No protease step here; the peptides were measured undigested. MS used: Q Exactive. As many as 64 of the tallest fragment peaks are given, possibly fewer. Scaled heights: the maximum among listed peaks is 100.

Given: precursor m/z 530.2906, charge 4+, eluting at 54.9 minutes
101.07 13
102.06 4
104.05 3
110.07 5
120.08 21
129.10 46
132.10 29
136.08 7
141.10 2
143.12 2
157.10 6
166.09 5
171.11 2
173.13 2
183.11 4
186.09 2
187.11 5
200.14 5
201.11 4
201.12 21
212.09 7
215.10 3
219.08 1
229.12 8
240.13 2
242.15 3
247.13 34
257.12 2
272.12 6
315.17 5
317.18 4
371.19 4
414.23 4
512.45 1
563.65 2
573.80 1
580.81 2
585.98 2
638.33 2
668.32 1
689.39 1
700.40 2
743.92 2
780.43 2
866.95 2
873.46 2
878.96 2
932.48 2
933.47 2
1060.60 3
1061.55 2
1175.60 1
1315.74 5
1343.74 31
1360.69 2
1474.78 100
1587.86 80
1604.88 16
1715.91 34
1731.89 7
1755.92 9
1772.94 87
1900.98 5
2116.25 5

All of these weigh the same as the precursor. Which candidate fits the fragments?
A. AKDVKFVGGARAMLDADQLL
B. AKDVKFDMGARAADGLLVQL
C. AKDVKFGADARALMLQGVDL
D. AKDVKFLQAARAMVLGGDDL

C
Match counts for b and y ions: 7 for A, 5 for B, 12 for C and 6 for D.

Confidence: near certain, 99%
Assignments: {"101.07": "imm(Q)", "104.05": "imm(M)", "120.08": "imm(F)", "129.10": "GV-CO internal", "132.10": "y1", "157.10": "GV internal", "183.11": "b2-NH3", "186.09": "QG internal", "187.11": "DV-CO internal", "200.14": "b2", "215.10": "DV internal", "229.12": "y2-H2O", "242.15": "LQ internal", "247.13": "y2", "272.12": "GVD internal", "315.17": "b3", "414.23": "b4", "689.39": "b6", "932.48": "b9", "1315.74": "a13", "1343.74": "b13", "1474.78": "b14", "1587.86": "b15", "1715.91": "b16", "1755.92": "b17-NH3", "1772.94": "b17", "1900.98": "y18-H2O"}